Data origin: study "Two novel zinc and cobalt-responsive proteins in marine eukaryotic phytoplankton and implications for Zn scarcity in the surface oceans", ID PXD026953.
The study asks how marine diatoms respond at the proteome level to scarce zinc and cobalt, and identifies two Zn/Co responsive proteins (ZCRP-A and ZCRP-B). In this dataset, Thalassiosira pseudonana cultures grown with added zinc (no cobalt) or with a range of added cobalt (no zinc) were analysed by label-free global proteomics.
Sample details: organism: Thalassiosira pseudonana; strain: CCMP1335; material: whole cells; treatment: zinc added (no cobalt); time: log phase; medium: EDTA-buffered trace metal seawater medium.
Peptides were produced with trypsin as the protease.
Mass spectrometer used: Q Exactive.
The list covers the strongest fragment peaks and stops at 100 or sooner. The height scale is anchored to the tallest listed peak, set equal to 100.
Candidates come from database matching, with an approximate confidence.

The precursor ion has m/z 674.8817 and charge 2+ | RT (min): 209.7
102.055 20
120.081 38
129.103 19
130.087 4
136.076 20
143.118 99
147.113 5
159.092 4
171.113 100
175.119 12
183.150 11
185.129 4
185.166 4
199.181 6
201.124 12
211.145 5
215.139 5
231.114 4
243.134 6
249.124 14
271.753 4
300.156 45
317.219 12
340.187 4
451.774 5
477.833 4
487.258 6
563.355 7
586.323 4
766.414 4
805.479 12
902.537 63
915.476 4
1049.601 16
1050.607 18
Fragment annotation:
  102.055 E immonium
  120.081 F immonium
  129.103 y1-H2O
  130.087 y1-NH3
  143.118 a2
  147.113 y1
  171.113 b2
  183.150 PL-CO internal
  211.145 PL internal
  215.139 LE-CO internal
  243.134 LE internal
  300.156 b3
  317.219 y3
  340.187 PLE internal
  451.774 y8^2+
  487.258 LEFP internal
  563.355 y5
  586.323 PLEFV internal
  805.479 y7
  902.537 y8
  1049.601 y9
  1050.607 y9 isotope
Matches:
  GLEFPLEFVGLK - 99%
Modifications: none
Elemental formula: C66H101N13O17
Theoretical neutral mass: 1347.7438 Da
Protein: Methyltransferase type 11 domain-containing protein (THAPSDRAFT_9855, B8CCH1)
Residues: 268-279
Precursor neutral mass: 1347.749 Da
Stretches of unproven order: G1-L2, L6-E7, F8-V9, G10-L11